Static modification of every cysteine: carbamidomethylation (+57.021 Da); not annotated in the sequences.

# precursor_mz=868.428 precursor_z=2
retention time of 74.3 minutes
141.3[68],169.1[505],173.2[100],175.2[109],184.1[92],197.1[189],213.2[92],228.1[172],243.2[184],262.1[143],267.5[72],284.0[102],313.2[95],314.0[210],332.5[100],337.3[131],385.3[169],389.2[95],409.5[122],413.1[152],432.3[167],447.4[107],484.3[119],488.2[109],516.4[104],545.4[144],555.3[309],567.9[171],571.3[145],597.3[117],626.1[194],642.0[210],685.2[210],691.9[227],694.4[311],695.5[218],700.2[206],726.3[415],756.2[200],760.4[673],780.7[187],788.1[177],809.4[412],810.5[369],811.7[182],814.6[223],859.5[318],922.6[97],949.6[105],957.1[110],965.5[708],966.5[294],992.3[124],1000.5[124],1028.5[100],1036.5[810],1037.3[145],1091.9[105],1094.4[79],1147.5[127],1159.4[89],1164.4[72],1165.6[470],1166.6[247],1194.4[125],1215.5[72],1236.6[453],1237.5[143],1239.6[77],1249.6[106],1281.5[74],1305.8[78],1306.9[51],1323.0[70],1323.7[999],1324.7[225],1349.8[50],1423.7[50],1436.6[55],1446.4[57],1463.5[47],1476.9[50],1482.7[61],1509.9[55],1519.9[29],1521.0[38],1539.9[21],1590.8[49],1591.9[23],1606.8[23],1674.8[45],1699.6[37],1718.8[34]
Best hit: TDPVSAEAGVDYVGISR - 99%
Calculated monoisotopic mass: 1734.8424 Da
Intensity explained: 46%
Assigned peaks: 175.2 = y1; 262.1 = y2; 432.3 = y4; 694.4 = y6; 809.4 = y7; 965.5 = y9; 1036.5 = y10; 1165.6 = y11; 1236.6 = y12; 1323.7 = y13; 1519.9 = y15; 760.4 = y15(2+); 314.0 = b3; 413.1 = b4; 571.3 = b6; 700.2 = b7; 385.3 = a4; 859.5 = prec-H2O(2+); 966.5 = y9+i; 1166.6 = y11+i; 1237.5 = y12+i; 1324.7 = y13+i

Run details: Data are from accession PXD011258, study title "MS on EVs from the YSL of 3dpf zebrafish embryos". The sample was prepared from Danio rerio. Sample conditions: material: extracellular vesicles. Digested with trypsin. Fragmentation was carried out by HCD, with LTQ Orbitrap as the instrument. Fragment masses are of low resolution, good to about 0.5 m/z.